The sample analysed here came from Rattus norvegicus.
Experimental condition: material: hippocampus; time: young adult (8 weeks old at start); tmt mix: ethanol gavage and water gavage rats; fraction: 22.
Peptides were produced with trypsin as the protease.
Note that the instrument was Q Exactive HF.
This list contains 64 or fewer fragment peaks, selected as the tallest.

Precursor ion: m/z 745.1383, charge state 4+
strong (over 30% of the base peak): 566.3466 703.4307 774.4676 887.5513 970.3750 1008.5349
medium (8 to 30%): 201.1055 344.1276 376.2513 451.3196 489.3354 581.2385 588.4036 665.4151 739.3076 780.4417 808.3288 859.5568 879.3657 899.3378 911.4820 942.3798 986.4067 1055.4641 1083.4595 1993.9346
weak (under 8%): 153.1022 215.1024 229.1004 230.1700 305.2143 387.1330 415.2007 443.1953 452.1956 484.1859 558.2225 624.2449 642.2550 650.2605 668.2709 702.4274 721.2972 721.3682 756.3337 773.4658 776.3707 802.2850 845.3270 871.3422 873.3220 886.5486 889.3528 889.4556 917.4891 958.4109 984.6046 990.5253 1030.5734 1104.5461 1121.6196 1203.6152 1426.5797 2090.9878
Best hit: [TMTpro]-AIVDALPPPC[Carbamidomethyl]ESAC[Carbamidomethyl]ALPMDVDK[TMTpro] - 0.99
Formula: C117[13C]14H215N27[15N]4O40S3; Precursor error: -0.5 ppm; Matched intensity: 72%; Source protein: inorganic diphosphatase (Ppa1, Q499R7); Protein positions: 303-324; Taxon: Rattus norvegicus; Measured neutral mass: 2976.524 Da; Order taken from the database: P8-A15
Identified fragments: 774.4676 (b5), 887.5513 (b6), 1008.5349 (y6), 703.4307 (b4), 566.3466 (y2), 780.4417 (y4), 344.1276 (PMD internal), 451.3196 (y1), 489.3354 (b2), 665.4151 (y3), 1993.9346 (y15), 588.4036 (b3), 911.4820 (y5), 376.2513 (b1), 201.1055 (PM-CO internal), 581.2385 (PPPC[Carbamidomethyl]E internal), 859.5568 (a6), 2090.9878 (y16), 668.2709 (PPPC[Carbamidomethyl]ES internal), 229.1004 (PM internal), 1121.6196 (y7), 215.1024 (VD internal), 484.1859 (PPC[Carbamidomethyl]E internal), 990.5253 (y6-H2O), 642.2550 (PPC[Carbamidomethyl]ESA internal), 443.1953 (PMDV internal), 984.6046 (b7), 305.2143 (tag ion), 452.1956 (PPPC[Carbamidomethyl] internal), 558.2225 (PMDVD internal), 387.1330 (PC[Carbamidomethyl]E internal)
Apparently also in the isolation window: [TMTpro]-GEETPVIVGSALC[Carbamidomethyl]ALEQR (3+), giving 721.3682 (b4), 776.3707 (y6), 889.4556 (y7), 917.4891 (b6), 1030.5734 (b7), 1104.5461 (y10), 1203.6152 (y11)